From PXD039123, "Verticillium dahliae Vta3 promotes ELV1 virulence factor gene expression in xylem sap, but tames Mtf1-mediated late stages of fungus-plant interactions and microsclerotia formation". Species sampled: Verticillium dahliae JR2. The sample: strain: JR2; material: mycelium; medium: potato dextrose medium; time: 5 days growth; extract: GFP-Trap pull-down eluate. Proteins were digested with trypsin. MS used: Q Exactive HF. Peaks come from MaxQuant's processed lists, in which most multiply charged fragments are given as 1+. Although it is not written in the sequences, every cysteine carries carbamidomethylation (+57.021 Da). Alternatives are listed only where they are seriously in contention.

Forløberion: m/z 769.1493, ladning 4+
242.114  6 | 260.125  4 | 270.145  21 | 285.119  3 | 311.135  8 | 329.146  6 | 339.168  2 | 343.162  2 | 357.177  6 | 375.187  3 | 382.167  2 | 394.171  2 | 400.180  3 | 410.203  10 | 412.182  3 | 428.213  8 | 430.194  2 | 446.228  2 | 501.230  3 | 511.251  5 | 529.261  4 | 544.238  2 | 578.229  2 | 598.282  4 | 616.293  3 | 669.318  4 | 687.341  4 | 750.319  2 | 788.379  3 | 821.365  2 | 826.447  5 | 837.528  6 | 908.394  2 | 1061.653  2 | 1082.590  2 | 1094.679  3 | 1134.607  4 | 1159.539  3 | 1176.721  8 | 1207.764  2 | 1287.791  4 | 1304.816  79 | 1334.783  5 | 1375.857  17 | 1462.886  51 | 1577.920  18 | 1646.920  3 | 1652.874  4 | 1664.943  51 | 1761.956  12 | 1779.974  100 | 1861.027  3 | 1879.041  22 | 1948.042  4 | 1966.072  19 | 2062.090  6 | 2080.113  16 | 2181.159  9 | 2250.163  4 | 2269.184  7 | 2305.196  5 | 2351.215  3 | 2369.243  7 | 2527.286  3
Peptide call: STVSATSATSTNSVDSDSAPITRPGLGLRPK (confidence 99%)
Chemical formula: C127H217N39O49; Calculated monoisotopic mass: 3072.5687 Da; Mass error: -0.2 ppm; Explained intensity: 80%; Bond coverage: 17 of 30; Source protein: Uncharacterized protein (BJF96_g8241, A0A2J8DNQ2); Location: 361-391; Neutral mass: 3072.568 Da; Stretches of unproven order: S1-S4, T6-A8, T22-R23, P24-K31
Fragment assignments: {"242.114": "SAT-H2O internal", "260.125": "SAT internal", "270.145": "b3-H2O", "357.177": "b4-H2O", "375.187": "b4", "428.213": "b5-H2O", "446.228": "b5", "529.261": "b6-H2O", "616.293": "b7-H2O", "788.379": "b9-H2O", "837.528": "y8", "1094.679": "y10", "1134.607": "y22++", "1207.764": "y11", "1287.791": "y12-NH3", "1304.816": "y12", "1375.857": "y13", "1462.886": "y14", "1577.920": "y15", "1646.920": "y16-H2O", "1664.943": "y16", "1761.956": "y17-H2O", "1779.974": "y17", "1861.027": "y18-H2O", "1879.041": "y18", "1966.072": "y19", "2062.090": "y20-H2O", "2080.113": "y20", "2181.159": "y21", "2351.215": "y23-H2O", "2369.243": "y23"}